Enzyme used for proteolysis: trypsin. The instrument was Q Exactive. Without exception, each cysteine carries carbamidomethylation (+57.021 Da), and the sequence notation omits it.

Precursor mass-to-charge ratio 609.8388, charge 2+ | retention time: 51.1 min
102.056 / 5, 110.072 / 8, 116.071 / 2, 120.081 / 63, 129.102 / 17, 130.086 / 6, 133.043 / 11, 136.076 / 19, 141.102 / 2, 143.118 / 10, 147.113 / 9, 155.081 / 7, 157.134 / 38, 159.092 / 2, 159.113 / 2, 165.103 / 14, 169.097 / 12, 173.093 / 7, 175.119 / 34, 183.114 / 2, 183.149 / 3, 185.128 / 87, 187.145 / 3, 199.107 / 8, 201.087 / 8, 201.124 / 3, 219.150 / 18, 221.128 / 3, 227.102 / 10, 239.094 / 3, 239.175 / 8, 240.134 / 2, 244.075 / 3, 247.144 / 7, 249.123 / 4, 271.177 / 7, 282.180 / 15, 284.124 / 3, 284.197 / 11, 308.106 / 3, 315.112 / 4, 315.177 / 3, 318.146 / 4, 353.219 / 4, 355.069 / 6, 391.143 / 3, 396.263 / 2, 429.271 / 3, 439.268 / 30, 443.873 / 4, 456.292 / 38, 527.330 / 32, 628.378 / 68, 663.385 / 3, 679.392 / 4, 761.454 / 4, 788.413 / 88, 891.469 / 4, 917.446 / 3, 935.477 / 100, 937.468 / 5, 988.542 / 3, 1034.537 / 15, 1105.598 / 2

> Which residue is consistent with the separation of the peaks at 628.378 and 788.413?
The gap comes to 160.035. The residue that fits is cysteine (C) with carbamidomethylation, residue mass 160.031.

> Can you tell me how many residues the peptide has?
11 residues in total.

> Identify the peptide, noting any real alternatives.
LAVFCTAPAIR
Match confidence: 0.99

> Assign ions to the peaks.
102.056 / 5 n/a, 110.072 / 8 n/a, 116.071 / 2 n/a, 120.081 / 63 F immonium, 129.102 / 17 n/a, 130.086 / 6 n/a, 133.043 / 11 C(cam) immonium, 136.076 / 19 n/a, 141.102 / 2 internal AP-CO, 143.118 / 10 n/a, 147.113 / 9 n/a, 155.081 / 7 internal TA-H2O, 157.134 / 38 a2, 159.092 / 2 n/a, 159.113 / 2 n/a, 165.103 / 14 n/a, 169.097 / 12 internal AP, 173.093 / 7 internal TA, 175.119 / 34 y1, 183.114 / 2 n/a, 183.149 / 3 n/a, 185.128 / 87 b2, 187.145 / 3 n/a, 199.107 / 8 n/a, 201.087 / 8 n/a, 201.124 / 3 n/a, 219.150 / 18 internal VF-CO, 221.128 / 3 n/a, 227.102 / 10 n/a, 239.094 / 3 n/a, 239.175 / 8 n/a, 240.134 / 2 internal APA, 244.075 / 3 n/a, 247.144 / 7 internal VF, 249.123 / 4 n/a, 271.177 / 7 y2-NH3, 282.180 / 15 internal PAI, 284.124 / 3 n/a, 284.197 / 11 b3, 308.106 / 3 internal FC, 315.112 / 4 n/a, 315.177 / 3 n/a, 318.146 / 4 n/a, 353.219 / 4 internal APAI, 355.069 / 6 n/a, 391.143 / 3 n/a, 396.263 / 2 n/a, 429.271 / 3 n/a, 439.268 / 30 y4-NH3, 443.873 / 4 n/a, 456.292 / 38 y4, 527.330 / 32 y5, 628.378 / 68 y6, 663.385 / 3 n/a, 679.392 / 4 n/a, 761.454 / 4 n/a, 788.413 / 88 y7, 891.469 / 4 n/a, 917.446 / 3 n/a, 935.477 / 100 y8, 937.468 / 5 n/a, 988.542 / 3 n/a, 1034.537 / 15 y9, 1105.598 / 2 n/a

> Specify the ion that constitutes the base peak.
m/z: 935.477 | Ion: y8 | Description: the last 8 residues (FCTAPAIR), charge 1+

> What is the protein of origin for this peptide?
Aquaporin family protein (FUT82_04410, A0AAE6M706, Treponema phagedenis), residues 118 to 128 (shared; other genes: 1).